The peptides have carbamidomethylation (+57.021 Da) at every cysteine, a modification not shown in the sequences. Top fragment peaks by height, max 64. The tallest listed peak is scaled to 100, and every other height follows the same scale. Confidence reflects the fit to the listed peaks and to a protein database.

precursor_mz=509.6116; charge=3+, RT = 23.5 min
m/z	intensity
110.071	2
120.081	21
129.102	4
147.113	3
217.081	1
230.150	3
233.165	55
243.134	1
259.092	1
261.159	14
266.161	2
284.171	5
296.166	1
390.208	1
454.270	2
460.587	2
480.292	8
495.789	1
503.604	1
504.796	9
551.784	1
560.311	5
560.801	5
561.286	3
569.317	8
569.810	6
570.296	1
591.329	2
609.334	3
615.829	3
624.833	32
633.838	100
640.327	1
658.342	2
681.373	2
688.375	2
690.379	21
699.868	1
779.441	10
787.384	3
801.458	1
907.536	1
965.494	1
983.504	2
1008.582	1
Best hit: FIEETKGIEPVHK [0.99]
Mods: none | Mass error: -0.7 ppm | Share of listed intensity explained: 91% | Stretches of unproven order: G7-I8, P10-V11
Marked peaks: 110.071: Imm-H | 120.081: Imm-F | 129.102: y1-H2O | 147.113: y1 | 230.150: internal TK | 233.165: a2 | 243.134: internal IE | 259.092: internal EE | 261.159: b2 | 266.161: y2-H2O | 284.171: y2 | 296.166: y5-H2O++ | 454.270: y8++ | 460.587: y12+++ | 480.292: y4 | 495.789: y9-H2O++ | 503.604: precursor-H2O+++ | 504.796: y9++ | 560.311: y10-H2O++ | 560.801: y10-NH3++ | 569.317: y10++ | 591.329: y5-H2O | 609.334: y5 | 624.833: y11-H2O++ | 633.838: y11++ | 681.373: y12-H2O++ | 690.379: y12++ | 779.441: y7 | 907.536: y8 | 1008.582: y9

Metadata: Experimental condition: run type: standard. The technique used to fragment the peptides was HCD. Origin: chemical peptide synthesis.